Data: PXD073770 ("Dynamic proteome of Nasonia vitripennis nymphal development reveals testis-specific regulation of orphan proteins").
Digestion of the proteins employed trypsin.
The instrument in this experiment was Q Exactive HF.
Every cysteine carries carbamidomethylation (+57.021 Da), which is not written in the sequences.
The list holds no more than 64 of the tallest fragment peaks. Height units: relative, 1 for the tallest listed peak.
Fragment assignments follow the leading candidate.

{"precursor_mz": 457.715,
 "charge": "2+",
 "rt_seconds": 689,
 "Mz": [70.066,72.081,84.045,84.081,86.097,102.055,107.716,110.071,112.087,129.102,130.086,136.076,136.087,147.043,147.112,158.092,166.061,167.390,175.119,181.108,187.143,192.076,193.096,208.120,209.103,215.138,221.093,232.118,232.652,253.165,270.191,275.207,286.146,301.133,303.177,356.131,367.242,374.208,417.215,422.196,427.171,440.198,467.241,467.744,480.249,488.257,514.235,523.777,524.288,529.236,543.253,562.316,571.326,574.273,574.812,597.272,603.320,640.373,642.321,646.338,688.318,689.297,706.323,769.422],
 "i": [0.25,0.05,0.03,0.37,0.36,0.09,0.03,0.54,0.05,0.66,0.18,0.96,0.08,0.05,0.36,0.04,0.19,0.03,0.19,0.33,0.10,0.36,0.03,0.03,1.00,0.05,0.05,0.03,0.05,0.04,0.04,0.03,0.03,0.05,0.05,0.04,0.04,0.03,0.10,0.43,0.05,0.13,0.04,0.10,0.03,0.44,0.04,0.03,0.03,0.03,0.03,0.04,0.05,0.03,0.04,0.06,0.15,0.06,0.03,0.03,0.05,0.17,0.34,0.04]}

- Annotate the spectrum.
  {"y1": 175.119, "y3": 303.177, "y4": 417.215, "y5": 488.257, "y6": 706.323, "y7^2": 422.196, "b2": 209.103, "b3": 427.171, "y1-NH3": 158.092, "y6-NH3": 689.297, "a2": 181.108, "immonium H": 110.071, "immonium R-NH3": 112.087}

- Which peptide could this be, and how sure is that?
  AHW(diox)ANAGR
Conf.: very likely